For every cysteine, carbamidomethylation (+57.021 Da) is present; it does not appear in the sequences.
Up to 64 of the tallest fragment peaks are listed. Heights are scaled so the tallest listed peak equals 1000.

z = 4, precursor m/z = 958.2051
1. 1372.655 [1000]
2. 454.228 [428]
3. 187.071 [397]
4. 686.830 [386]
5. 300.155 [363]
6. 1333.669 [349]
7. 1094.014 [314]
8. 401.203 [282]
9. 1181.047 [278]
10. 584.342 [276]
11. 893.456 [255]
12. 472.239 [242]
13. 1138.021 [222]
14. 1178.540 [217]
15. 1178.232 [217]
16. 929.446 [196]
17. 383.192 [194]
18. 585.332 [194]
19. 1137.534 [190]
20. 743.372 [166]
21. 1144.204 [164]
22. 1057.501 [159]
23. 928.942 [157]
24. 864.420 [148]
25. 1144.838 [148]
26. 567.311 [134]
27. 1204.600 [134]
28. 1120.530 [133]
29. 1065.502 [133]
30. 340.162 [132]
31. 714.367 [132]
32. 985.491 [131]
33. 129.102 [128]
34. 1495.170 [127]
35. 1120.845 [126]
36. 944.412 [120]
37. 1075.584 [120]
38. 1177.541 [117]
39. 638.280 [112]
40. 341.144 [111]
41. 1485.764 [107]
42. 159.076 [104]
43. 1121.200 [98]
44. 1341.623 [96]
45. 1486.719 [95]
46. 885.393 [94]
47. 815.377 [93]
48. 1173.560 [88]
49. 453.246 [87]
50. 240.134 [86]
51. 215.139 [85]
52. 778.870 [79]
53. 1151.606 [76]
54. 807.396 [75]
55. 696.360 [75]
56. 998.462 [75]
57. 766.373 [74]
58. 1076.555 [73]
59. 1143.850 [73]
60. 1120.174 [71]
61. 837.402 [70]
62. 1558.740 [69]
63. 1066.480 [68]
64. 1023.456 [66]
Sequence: DALTAIEKPTGDEQSSGCLENQLPAFLEELCHEK, probability 0.99
Modifications: only the fixed ones | Chemical formula: C162H257N43O60S2 | Error: +2.4 ppm | Observed mass: 3828.791 Da | Order not shown by the fragments: K8-Q14, P24-F26, E29-K34
Ion assignments: 129.102 y1-H2O; 159.076 a2; 187.071 b2; 215.139 internal LT; 300.155 b3; 383.192 b4-H2O; 401.203 b4; 453.246 internal NQLP; 454.228 b5-H2O; 472.239 b5; 567.311 b6-H2O; 585.332 b6; 686.830 y11++; 696.360 b7-H2O; 714.367 b7; 743.372 y12++; 778.870 b15++; 807.396 y13++; 815.377 y6; 864.420 y14++; 928.942 y15++; 929.446 y33++++; 944.412 y7; 985.491 y16++; 1057.501 y8; 1065.502 y17++; 1094.014 y18++; 1120.174 y29+++; 1137.534 y19++; 1143.850 y30+++; 1177.541 y31+++; 1181.047 y20++; 1372.655 y11; 1485.764 y12; 1558.740 y27++

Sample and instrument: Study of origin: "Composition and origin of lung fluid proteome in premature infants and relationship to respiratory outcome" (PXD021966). The biological material was derived from Homo sapiens. Experimental condition: material: tracheal aspirate; clinical group: intubated premature infant with lung injury. The protease used was trypsin. Spectra were acquired by HCD fragmentation; the instrument was Q Exactive.